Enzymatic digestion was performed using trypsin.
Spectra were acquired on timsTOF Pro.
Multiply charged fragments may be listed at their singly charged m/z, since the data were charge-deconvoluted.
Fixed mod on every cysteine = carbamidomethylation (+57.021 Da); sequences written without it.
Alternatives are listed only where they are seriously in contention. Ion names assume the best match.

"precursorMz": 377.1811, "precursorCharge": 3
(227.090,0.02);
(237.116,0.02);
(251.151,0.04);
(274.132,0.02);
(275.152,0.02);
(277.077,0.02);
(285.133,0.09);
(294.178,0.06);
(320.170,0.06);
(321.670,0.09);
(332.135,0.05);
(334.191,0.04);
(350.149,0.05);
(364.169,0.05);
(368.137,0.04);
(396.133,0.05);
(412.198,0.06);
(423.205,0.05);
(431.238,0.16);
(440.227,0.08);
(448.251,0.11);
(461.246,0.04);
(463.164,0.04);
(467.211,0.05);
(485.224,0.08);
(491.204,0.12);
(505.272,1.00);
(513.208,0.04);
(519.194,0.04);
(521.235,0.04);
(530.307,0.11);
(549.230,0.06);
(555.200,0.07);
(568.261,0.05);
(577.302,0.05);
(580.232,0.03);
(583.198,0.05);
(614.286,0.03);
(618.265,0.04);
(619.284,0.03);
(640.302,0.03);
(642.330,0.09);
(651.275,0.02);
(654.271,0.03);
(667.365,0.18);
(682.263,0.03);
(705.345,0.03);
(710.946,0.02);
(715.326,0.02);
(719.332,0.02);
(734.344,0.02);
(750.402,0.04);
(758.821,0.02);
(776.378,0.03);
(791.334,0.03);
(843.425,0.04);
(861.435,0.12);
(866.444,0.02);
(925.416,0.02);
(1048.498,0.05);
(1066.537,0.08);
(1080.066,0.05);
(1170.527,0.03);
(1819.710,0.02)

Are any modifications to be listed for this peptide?
Yes, report oxidation on M3.

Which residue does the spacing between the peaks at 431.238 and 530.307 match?
A gap of 99.069 fits valine (V), residue mass 99.068.

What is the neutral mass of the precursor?
1128.521 Da, which is the difference m/z − 1.00728 multiplied by 3.

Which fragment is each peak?
294.178 = y2 +FK, 431.238 = y3 +H, 530.307 = y4 +V, 667.365 = y5 +H, 334.191 = y5^2, 463.164 = b3 +WEM(+15.99), 350.149 = b5^2 +HV, 750.402 = y6-64

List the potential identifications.
WEM(+15.99)HVHFK (fairly confident, 90%)